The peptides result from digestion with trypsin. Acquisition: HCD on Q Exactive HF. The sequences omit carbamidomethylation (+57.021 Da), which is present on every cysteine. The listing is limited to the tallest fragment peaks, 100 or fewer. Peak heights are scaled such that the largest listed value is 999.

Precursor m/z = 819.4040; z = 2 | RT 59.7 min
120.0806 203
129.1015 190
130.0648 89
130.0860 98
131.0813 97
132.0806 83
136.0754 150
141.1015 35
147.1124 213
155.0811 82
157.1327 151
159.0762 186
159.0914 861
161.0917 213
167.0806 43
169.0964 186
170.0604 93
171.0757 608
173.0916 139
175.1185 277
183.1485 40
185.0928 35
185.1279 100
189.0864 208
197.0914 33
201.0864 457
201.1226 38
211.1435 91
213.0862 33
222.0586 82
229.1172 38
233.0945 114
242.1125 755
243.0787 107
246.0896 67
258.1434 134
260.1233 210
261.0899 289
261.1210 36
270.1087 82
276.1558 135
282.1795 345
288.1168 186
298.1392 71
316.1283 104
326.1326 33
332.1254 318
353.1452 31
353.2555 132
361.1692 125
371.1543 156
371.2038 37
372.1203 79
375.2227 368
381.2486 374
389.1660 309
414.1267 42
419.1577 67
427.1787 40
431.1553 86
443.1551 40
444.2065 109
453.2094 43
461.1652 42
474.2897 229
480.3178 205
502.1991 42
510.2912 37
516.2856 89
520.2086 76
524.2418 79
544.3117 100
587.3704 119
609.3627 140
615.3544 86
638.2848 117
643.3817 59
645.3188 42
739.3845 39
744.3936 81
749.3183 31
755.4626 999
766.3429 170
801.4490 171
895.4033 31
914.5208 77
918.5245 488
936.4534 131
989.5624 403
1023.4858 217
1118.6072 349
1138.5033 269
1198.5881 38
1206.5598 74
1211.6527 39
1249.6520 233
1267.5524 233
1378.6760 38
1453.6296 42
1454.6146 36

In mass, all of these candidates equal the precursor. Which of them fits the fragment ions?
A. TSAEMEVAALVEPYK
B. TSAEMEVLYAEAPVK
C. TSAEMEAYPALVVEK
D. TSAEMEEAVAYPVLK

Candidate C. Count of matched b and y ions: 9 for A, 9 for B, 15 for C and 9 for D.

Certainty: 0.99
Fragment assignments: 129.1015 y1-H2O, 130.0860 y1-NH3, 131.0813 SA-CO internal, 136.0754 Y immonium, 141.1015 PA-CO internal, 147.1124 y1, 157.1327 AL-CO internal, 159.0762 SA internal, 161.0917 a2, 169.0964 PA internal, 171.0757 b2-H2O, 173.0916 AE-CO internal, 185.1279 AL internal, 189.0864 b2, 201.0864 AE internal, 201.1226 VE-CO internal, 229.1172 VE internal, 233.0945 EM-CO internal, 242.1125 b3-H2O, 243.0787 EM-H2O internal, 258.1434 y2-H2O, 260.1233 b3, 261.0899 EM internal, 261.1210 YP internal, 270.1087 SAE-H2O internal, 276.1558 y2, 282.1795 PAL internal, 288.1168 SAE internal, 332.1254 AEM internal, 361.1692 a4, 371.1543 b4-H2O, 375.2227 y3, 381.2486 PALV internal, 389.1660 b4, 419.1577 SAEM internal, 461.1652 AEME internal, 474.2897 y4, 480.3178 PALVV internal, 502.1991 b5-H2O, 520.2086 b5, 587.3704 y5, 609.3627 PALVVE internal, 755.4626 y7, 918.5245 y8, 989.5624 y9, 1118.6072 y10, 1249.6520 y11, 1378.6760 y12